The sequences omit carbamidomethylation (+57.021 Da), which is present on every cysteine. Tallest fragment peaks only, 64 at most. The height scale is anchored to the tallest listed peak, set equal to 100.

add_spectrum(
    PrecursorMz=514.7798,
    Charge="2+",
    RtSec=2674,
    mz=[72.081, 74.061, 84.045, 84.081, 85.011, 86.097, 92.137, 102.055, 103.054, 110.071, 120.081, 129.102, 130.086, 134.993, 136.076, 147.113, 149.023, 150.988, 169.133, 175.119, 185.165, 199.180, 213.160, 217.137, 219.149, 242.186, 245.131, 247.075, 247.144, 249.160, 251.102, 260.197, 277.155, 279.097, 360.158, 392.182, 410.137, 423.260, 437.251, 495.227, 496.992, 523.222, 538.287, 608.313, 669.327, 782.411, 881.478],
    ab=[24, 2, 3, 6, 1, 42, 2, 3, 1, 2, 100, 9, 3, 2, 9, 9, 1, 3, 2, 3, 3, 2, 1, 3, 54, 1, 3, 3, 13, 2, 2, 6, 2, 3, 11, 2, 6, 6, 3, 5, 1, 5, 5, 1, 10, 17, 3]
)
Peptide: FVIMDYLK
Probability: 99%
Monoisotopic mass: 1027.5412 Da
Cleavages seen: 7 of 7
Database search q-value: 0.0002
Species: Roseburia intestinalis
Ions assigned: 147.113: y1; 260.197: y2; 423.260: y3; 538.287: y4; 669.327: y5; 782.411: y6; 881.478: y7; 247.144: b2; 129.102: y1-H2O; 130.086: y1-NH3; 242.186: y2-H2O; 219.149: a2; 185.165: VI-CO internal; 213.160: VI internal; 217.137: IM-CO internal; 245.131: IM internal; 247.075: MD internal; 249.160: YL-CO internal; 251.102: DY-CO internal; 277.155: YL internal; 279.097: DY internal; 360.158: IMD internal; 392.182: DYL internal; 410.137: MDY internal; 523.222: IMDY internal; 72.081: imm V; 84.081: imm K-NH3; 86.097: imm L/I; 120.081: imm F; 136.076: imm Y

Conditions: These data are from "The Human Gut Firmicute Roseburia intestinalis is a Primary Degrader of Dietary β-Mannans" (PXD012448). The sample derives from Roseburia intestinalis L1-82. The sample: strain: L1-82; genome: PRJNA30005; medium: YCFA with 0.5% acetylated galactoglucomannan; time: mid-exponential phase. The protein sample was treated with trypsin for digestion. The measurements used Q Exactive as the mass spectrometer and HCD for fragmentation.